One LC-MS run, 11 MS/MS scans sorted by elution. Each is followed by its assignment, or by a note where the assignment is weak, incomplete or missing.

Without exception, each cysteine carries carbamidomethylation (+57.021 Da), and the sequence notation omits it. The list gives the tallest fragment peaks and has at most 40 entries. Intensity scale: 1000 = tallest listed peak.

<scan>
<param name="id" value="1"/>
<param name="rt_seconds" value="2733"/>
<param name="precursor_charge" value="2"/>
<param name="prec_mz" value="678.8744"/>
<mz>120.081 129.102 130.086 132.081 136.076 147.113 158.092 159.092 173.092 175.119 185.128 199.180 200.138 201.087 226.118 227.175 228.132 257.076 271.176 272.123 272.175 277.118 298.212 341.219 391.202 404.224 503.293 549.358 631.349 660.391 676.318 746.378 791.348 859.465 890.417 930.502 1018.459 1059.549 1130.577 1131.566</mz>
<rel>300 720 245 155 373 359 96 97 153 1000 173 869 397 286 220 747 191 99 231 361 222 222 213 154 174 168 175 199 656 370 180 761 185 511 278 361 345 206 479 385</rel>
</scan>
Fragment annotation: {"158.092": "y1-NH3", "173.092": "int AE-CO", "175.119": "y1", "185.128": "int LA", "199.180": "a2", "200.138": "int QV-CO", "201.087": "int AE", "227.175": "b2", "228.132": "int QV", "272.123": "int AEA", "298.212": "b3", "404.224": "y3", "503.293": "y4", "631.349": "y5", "746.378": "y6", "859.465": "y7", "930.502": "y8", "1059.549": "y9", "1130.577": "y10"}
What it could be:
* LLAEALN[+0.9840]QVTQR | 99%

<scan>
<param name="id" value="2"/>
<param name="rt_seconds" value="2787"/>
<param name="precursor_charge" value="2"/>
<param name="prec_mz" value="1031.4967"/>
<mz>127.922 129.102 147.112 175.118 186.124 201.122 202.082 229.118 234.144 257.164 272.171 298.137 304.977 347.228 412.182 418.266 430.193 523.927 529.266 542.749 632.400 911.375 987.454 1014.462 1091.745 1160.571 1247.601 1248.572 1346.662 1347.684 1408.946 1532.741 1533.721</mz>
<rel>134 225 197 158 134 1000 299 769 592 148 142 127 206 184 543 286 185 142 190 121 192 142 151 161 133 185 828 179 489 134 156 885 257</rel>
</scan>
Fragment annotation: {"129.102": "y1-H2O", "147.112": "y1", "201.122": "a2", "202.082": "int SN", "229.118": "b2", "234.144": "y2", "298.137": "b3-H2O", "347.228": "y3", "412.182": "b4-H2O", "418.266": "y4", "430.193": "b4", "529.266": "b5", "632.400": "y6", "1160.571": "y11", "1247.601": "y12", "1346.662": "y13", "1532.741": "y15"}
What it could be:
* DISNVGEVSCGSSHTIALSK as its M+1 isotope | 99%

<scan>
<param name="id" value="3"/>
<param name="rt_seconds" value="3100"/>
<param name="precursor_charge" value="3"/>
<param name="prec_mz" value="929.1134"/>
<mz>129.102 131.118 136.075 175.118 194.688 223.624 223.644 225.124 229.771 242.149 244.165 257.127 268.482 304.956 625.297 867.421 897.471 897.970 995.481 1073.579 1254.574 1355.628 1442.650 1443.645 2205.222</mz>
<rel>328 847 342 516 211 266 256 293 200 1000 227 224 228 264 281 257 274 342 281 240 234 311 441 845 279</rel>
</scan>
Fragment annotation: {"175.118": "y1", "225.124": "b2-NH3", "242.149": "b2", "625.297": "y5", "867.421": "y7", "995.481": "y8", "1254.574": "y10", "1355.628": "y11", "1442.650": "y12", "1443.645": "y12 isotope"}
What it could be:
* LQQNVDKLEHHSTQMQELFSSER as its M+1 isotope | 90%

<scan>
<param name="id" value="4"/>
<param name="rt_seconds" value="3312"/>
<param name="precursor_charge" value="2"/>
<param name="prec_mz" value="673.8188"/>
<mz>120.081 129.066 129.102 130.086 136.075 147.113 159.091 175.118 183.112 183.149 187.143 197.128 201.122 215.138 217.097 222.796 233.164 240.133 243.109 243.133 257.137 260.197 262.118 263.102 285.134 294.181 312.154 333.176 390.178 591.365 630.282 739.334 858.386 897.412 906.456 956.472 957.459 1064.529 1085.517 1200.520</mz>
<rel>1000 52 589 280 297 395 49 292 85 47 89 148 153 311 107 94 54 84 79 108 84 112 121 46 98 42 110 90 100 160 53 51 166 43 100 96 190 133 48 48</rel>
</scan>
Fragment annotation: {"120.081": "immonium F", "129.102": "y1-H2O", "130.086": "y1-NH3", "147.113": "y1", "243.109": "int NQ", "262.118": "b2", "333.176": "y3", "390.178": "b3", "739.334": "b6", "858.386": "y7", "957.459": "y8", "1085.517": "y9", "1200.520": "b10"}
What it could be:
* FNQVLDQFGEK with a sodium ion in place of a proton (+21.982 Da) (unlocalised) | 90%

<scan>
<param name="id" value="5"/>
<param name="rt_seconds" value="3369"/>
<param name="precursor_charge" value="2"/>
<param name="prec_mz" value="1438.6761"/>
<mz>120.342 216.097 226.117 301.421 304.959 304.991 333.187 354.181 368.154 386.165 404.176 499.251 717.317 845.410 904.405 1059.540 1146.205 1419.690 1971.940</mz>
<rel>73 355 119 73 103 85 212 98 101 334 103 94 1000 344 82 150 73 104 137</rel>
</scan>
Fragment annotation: {"216.097": "b2", "226.117": "int PQ", "333.187": "y2", "386.165": "b4-H2O", "404.176": "b4", "499.251": "b5-H2O", "717.317": "y6", "845.410": "y7", "1059.540": "y9", "1419.690": "y13", "1971.940": "y18"}
What it could be:
* NTSTINN[+0.9840]GTPQQAQSMAATIKPGDDWK as its M+1 isotope | 75%
* NTSTIN[+0.9840]NGTPQQAQSMAATIKPGDDWK as its M+1 isotope | 10%

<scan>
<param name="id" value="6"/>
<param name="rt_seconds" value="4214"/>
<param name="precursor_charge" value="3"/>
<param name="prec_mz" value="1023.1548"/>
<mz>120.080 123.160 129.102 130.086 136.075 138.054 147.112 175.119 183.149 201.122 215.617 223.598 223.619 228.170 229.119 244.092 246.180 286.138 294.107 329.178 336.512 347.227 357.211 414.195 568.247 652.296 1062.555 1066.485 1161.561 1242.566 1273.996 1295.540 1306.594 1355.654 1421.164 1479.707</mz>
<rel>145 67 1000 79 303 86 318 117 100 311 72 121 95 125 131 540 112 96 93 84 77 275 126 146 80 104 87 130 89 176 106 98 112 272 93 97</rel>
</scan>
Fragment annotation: {"120.080": "immonium F", "129.102": "y1-H2O", "130.086": "y1-NH3", "147.112": "y1", "228.170": "b2", "246.180": "y2", "347.227": "y3", "357.211": "b3", "1062.555": "y10", "1066.485": "y19-H2O++", "1295.540": "b23-NH3++", "1306.594": "y12"}
What it could be:
* VKEVSVQFLNRDDDDEDGPDADFLTVK as its M+1 isotope | 90%

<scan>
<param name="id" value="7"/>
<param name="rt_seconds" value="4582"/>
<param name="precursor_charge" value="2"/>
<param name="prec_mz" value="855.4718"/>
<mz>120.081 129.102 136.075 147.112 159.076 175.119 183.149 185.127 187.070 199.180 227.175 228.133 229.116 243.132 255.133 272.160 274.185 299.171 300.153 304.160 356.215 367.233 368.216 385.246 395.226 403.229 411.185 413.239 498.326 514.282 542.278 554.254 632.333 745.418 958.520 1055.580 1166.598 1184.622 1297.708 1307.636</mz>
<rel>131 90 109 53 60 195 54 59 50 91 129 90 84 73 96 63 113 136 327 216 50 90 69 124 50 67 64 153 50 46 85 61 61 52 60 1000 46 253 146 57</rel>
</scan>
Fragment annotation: {"159.076": "int N[+0.9840]A-CO", "175.119": "y1", "185.127": "int AL", "187.070": "int N[+0.9840]A", "199.180": "int LL-CO", "227.175": "int LL", "228.133": "int IN", "229.116": "b2", "243.132": "int LE", "272.160": "a3", "300.153": "b3", "304.160": "y2", "356.215": "int LLE", "385.246": "a4", "395.226": "b4-H2O", "413.239": "b4", "632.333": "y5", "745.418": "y6", "958.520": "y9", "1055.580": "y10", "1184.622": "y11", "1297.708": "y12"}
What it could be:
* LN[+0.9840]ALLEPGGVLTINER | 95%

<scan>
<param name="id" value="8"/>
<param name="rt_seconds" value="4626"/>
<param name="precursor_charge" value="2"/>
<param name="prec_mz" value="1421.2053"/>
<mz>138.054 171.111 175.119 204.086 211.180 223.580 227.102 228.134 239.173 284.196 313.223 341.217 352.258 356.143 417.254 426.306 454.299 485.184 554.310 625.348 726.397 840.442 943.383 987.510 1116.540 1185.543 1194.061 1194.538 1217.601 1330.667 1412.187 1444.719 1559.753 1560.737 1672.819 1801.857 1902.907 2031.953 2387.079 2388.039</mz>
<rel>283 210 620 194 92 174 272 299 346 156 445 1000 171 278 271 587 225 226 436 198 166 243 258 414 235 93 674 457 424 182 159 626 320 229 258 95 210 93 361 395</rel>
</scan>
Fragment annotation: {"171.111": "b2", "175.119": "y1", "227.102": "int PE", "228.134": "int NL", "284.196": "b3", "313.223": "a4", "341.217": "b4", "356.143": "int PEE", "417.254": "y3", "426.306": "a5", "454.299": "b5", "485.184": "int PEEE", "554.310": "y4", "625.348": "y5", "726.397": "y6", "840.442": "y7", "987.510": "y8", "1116.540": "y9", "1185.543": "y20-NH3++", "1194.061": "y20++", "1217.601": "y10", "1330.667": "y11", "1412.187": "p-NH3++", "1444.719": "y12", "1559.753": "y13", "1672.819": "y14", "1801.857": "y15", "1902.907": "y16", "2031.953": "y17", "2387.079": "y20"}
What it could be:
* GLLGLPEEETELDNLTEFNTAHNKR as its M+1 isotope | 99%

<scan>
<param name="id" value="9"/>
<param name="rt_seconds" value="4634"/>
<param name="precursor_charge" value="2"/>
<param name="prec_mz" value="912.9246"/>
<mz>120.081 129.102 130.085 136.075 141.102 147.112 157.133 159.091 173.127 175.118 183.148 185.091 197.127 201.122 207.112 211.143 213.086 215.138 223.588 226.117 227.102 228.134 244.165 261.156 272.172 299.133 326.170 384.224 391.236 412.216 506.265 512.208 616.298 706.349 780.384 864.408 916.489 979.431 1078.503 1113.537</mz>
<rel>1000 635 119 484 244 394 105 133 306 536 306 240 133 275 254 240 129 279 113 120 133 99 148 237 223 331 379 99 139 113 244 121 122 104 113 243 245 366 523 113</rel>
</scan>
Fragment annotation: {"120.081": "immonium F", "129.102": "y1-H2O", "130.085": "y1-NH3", "147.112": "y1", "299.133": "int PSN", "391.236": "y3", "412.216": "int PSNI", "506.265": "y4", "864.408": "y8", "979.431": "y9", "1078.503": "y10"}
What it could be:
* MGFPSNIVDSAAEN[+0.9840]MIK | 90%

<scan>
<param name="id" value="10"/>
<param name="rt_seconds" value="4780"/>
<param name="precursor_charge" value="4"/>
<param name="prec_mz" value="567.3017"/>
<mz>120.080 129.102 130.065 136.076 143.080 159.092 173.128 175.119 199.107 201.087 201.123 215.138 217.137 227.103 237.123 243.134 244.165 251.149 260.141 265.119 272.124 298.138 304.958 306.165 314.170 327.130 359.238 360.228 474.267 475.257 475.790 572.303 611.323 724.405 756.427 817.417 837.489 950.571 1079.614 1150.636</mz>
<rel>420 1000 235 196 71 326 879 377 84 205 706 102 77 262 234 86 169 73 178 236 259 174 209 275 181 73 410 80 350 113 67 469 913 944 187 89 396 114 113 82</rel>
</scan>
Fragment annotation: {"143.080": "int AA", "173.128": "a2", "175.119": "y1", "199.107": "int EP-CO", "201.087": "int EA", "201.123": "b2", "215.138": "int EL-CO", "227.103": "int EP", "243.134": "int EL", "251.149": "int LH", "260.141": "int MK", "272.124": "int EAA", "298.138": "int PEA", "306.165": "y5++", "314.170": "int AEL", "359.238": "y3", "474.267": "y4", "475.790": "y8++", "611.323": "y5", "724.405": "y6", "837.489": "y7", "950.571": "y8", "1079.614": "y9"}
What it could be:
* LSIMKDEPEAAELILHDALR as its M+2 isotope | 99%

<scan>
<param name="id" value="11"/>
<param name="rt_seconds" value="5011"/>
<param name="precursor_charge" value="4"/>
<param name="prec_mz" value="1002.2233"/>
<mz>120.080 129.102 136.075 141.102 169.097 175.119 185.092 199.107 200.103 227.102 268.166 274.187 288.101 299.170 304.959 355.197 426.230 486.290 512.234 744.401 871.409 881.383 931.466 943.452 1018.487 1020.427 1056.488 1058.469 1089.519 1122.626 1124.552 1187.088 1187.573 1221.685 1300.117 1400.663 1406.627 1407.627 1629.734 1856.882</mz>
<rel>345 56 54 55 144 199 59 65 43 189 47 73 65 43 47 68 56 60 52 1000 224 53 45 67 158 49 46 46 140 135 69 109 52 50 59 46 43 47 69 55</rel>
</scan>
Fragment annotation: {"120.080": "immonium F", "136.075": "immonium Y", "141.102": "int PA-CO", "169.097": "int PA", "175.119": "y1", "199.107": "int PE-CO", "200.103": "int AQ", "227.102": "int PE", "268.166": "int PAV", "274.187": "y2", "299.170": "int IAN", "512.234": "int PAVED", "744.401": "y6", "871.409": "b8", "931.466": "y15++", "1018.487": "b9", "1089.519": "b10", "1124.552": "y9", "1187.088": "y20++", "1300.117": "y22++", "1406.627": "b13", "1407.627": "b13 isotope"}
What it could be:
* KEVEDAAQFATTDPEPAVEDIANYLYHQDPPFEVR as its M+1 isotope | 90%

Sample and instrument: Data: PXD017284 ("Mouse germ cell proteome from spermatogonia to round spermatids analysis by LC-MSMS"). Source organism: Mus musculus. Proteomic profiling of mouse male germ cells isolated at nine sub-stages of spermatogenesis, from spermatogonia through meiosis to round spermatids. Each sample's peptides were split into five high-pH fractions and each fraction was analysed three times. Conditions of this sample: material: male germ cells; fraction: fraction 2. The peptides come from proteins digested with trypsin. Instrument = Q Exactive HF; fragmentation = HCD.